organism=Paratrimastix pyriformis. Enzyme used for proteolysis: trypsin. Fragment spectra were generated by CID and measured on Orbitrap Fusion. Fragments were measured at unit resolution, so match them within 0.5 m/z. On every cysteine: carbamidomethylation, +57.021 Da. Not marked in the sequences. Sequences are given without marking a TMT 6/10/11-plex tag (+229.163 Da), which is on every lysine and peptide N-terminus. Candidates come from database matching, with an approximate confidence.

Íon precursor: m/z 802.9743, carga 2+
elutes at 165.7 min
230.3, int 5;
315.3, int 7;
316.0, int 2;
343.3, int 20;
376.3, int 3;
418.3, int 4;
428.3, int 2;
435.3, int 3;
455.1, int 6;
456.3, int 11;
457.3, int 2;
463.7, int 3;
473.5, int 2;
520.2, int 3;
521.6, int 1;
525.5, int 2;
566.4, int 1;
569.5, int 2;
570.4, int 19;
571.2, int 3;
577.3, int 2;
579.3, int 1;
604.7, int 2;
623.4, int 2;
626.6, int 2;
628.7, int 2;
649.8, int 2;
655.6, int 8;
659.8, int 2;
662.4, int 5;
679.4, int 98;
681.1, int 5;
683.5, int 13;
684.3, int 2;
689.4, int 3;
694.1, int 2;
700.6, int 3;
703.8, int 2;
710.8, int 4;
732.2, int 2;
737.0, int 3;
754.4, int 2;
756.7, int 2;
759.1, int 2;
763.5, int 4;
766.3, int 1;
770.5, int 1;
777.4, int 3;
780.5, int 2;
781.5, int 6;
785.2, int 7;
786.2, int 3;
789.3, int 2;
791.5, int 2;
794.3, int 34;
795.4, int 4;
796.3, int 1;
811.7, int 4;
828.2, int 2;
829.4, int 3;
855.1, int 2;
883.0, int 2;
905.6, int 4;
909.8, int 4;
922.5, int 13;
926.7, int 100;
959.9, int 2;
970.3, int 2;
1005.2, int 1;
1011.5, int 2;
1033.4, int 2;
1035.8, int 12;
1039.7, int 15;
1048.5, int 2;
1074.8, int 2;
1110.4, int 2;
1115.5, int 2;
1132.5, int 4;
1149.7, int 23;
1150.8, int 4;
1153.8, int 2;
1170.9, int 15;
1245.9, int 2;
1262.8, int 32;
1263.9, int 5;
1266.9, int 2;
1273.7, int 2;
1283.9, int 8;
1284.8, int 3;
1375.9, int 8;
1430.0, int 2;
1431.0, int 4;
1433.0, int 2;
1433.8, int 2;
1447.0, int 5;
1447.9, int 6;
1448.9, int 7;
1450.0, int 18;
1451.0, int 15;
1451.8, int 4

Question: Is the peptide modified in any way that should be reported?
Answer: No.

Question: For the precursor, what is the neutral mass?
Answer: Computed: 1603.934 Da. Method: (m/z − 1.00728) × 2.

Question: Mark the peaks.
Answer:
ion	m/z
a_1	315.3
b_1	343.3
y_3-17	418.3
y_3	435.3
b_2	456.3
b_2 13C	457.3
b_3	570.4
b_3 13C	571.2
a_4	655.6
y_5-17	662.4
y_5	679.4
b_4	683.5
b_4 13C	684.3
y_6-17	777.4
precursor-18(2+)	794.3
b_5	811.7
y_7-17	905.6
y_7	922.5
b_6	926.7
y_8	1035.8
b_7	1039.7
y_9	1149.7
y_9 13C	1150.8
b_8	1170.9
y_10	1262.8
y_10 13C	1263.9
b_9	1283.9
b_9 13C	1284.8
b_10	1431.0

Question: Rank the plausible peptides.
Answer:
1. LLNIQDLMLFR | 0.99

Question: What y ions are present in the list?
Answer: y3, y5, y7, y8, y9 and y10.